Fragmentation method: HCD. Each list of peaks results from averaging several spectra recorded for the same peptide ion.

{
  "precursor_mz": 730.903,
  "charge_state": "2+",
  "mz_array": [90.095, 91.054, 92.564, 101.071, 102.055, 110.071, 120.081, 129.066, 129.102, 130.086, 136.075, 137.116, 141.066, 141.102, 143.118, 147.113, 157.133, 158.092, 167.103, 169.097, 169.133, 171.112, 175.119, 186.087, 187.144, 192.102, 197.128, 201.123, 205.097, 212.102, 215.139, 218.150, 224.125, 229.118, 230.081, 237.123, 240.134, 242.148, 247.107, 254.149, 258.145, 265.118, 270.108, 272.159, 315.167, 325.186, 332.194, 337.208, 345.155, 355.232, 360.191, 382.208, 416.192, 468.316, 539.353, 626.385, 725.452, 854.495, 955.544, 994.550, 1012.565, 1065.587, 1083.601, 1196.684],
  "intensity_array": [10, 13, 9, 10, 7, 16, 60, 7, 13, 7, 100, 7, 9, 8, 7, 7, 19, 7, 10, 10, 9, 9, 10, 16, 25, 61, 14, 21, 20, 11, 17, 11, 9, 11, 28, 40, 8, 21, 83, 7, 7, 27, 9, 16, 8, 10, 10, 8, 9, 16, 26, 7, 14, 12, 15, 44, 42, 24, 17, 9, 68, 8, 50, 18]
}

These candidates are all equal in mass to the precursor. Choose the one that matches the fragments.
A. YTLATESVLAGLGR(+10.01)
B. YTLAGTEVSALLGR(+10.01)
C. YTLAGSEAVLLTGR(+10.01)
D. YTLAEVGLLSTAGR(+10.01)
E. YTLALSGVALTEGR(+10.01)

Answer: B

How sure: 99%
Fragment assignments: 136.075 (imm(Y)) | 247.107 (b2-H2O) | 1012.565 (y10) | 1083.601 (y11) | 626.385 (y6) | 725.452 (y7) | 237.123 (a2) | 265.118 (b2) | 360.191 (b3-H2O) | 187.144 (internal TL-CO) | 854.495 (y8) | 201.123 (internal EV-CO) | 242.148 (y2) | 1196.684 (y12) | 955.544 (y9) | 215.139 (internal TL) | 272.159 (internal SAL) | 355.232 (y3) | 539.353 (y5) | 197.128 (internal TL-H2O) | 468.316 (y4) | 229.118 (internal EV) | 101.071 (internal AG-CO) | 171.112 (internal LG) | 994.550 (y10-H2O) | 1065.587 (y11-H2O) | 240.134 (internal VSA-H2O) | 254.149 (internal SAL-H2O) | 258.145 (internal VSA) | 143.118 (internal LG-CO) | 129.066 (internal AG) | 102.055 (imm(E))